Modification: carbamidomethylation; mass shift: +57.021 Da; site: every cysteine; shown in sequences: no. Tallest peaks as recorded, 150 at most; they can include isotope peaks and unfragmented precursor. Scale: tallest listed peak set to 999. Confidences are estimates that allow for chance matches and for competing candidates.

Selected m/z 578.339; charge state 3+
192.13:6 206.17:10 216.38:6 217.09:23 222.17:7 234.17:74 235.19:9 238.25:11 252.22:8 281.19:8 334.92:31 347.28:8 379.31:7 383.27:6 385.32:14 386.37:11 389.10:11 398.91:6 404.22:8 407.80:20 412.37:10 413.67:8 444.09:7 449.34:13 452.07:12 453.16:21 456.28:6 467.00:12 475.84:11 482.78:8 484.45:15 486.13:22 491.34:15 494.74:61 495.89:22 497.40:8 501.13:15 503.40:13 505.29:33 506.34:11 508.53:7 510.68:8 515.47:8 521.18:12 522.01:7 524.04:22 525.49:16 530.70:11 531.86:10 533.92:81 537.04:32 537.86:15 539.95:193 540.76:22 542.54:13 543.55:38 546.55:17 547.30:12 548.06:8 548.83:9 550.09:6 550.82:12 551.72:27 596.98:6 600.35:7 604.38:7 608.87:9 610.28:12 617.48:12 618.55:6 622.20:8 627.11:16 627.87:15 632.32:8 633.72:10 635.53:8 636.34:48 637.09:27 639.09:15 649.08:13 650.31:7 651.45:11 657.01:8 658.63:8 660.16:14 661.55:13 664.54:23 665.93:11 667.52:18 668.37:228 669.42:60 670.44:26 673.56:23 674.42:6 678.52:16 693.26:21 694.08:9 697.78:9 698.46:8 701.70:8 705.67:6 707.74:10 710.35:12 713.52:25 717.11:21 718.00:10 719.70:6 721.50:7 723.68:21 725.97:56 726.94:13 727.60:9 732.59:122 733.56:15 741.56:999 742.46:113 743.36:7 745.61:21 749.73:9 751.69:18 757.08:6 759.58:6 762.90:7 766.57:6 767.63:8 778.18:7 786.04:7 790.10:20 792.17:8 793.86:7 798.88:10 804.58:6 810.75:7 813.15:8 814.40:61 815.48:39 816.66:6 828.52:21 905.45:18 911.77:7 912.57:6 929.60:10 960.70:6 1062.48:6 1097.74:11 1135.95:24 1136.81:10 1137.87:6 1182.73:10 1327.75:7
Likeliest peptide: DK[+8.0142]PIK[+8.0142]TETK[+8.0142]PSVTEK[+8.0142] [99%]
Calculated mass: 1731.9924 Da
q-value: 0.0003
Source protein: Microtubule-associated protein 1B (MAP1B, P46821)
Position in protein: 591-605
Order not fixed by the main ion series: K5-E7, T8-K9, P10-K15
Peak assignments: y13^2 741.56 | y6 668.37 | y14^3 539.95 | y13-H2O^2 732.59 | b2-H2O 234.17 | y13^3 494.74 | y6 13C 669.42 | y11^2 636.34 | y6^2 334.92 | b7 828.52 | y8^2 453.16 | y12^2 693.26

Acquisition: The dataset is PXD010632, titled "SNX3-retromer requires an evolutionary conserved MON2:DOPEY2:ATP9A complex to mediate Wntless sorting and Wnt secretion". Biological source: Homo sapiens. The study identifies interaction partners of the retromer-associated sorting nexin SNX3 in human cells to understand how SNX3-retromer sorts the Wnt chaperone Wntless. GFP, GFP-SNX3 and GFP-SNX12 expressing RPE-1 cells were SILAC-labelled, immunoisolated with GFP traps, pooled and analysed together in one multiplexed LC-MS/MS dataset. SILAC-labelled (light/medium/heavy) RPE-1 cells lysed in NP40 buffer; GFP nanotrap immunoisolation; pooled beads eluted in LDS buffer; SDS-PAGE separation; LC-MS/MS on LTQ Orbitrap Velos. Recorded for this sample: strain: RPE-1; material: cell lysate; extract: GFP nanotrap immunoprecipitation; silac channels: GFP (light), GFP-SNX3 (medium), GFP-SNX12 (heavy). The proteins underwent trypsin digestion. Acquisition details: instrument LTQ Orbitrap Velos, fragmentation CID. Fragments were measured at unit resolution, so match them within 0.5 m/z.